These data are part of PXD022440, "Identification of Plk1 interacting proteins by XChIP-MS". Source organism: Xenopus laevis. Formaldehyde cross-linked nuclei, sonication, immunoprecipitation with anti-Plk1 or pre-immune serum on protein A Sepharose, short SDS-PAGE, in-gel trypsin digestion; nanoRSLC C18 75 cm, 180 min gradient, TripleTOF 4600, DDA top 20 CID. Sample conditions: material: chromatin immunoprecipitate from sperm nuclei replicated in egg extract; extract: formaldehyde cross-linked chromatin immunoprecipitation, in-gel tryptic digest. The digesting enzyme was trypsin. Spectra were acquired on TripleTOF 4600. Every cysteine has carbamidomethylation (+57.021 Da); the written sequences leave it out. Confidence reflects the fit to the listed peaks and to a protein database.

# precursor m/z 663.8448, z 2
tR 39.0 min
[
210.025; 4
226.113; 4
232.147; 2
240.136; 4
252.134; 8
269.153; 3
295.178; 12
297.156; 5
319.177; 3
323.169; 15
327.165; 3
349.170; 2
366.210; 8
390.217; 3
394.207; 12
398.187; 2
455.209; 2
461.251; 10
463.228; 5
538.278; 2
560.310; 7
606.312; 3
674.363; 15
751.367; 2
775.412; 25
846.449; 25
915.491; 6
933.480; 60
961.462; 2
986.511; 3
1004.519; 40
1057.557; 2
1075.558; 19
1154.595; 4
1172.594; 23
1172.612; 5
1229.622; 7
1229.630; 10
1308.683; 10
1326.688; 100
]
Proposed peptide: PGPAASATNVAASGR
Conf.: 99%
Modifications: none
Formula: C54H91N19O20
Monoisotopic mass: 1325.6688 Da
Precursor mass error: +4.7 ppm
Cleavages seen: 12 of 14
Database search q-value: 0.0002
Species: Xenopus laevis
Precursor neutral mass: 1325.675 Da
Order not shown by the fragments: S13-R15
Ion assignments:
- y3, 319.177
- y4, 390.217
- y5, 461.251
- y6, 560.310
- y7, 674.363
- y8, 775.412
- y9, 846.449
- y10, 933.480
- y11, 1004.519
- y12, 1075.558
- y12++, 538.278
- y13, 1172.594
- y14, 1229.622
- b3, 252.134
- b4, 323.169
- b5, 394.207
- y11-H2O, 986.511
- y12-H2O, 1057.557
- y13-H2O, 1154.595
- y14-H2O++, 606.312
- b6-H2O, 463.228
- a4, 295.178
- precursor, 1326.688
- internal PAA, 240.136
- internal GPAA, 297.156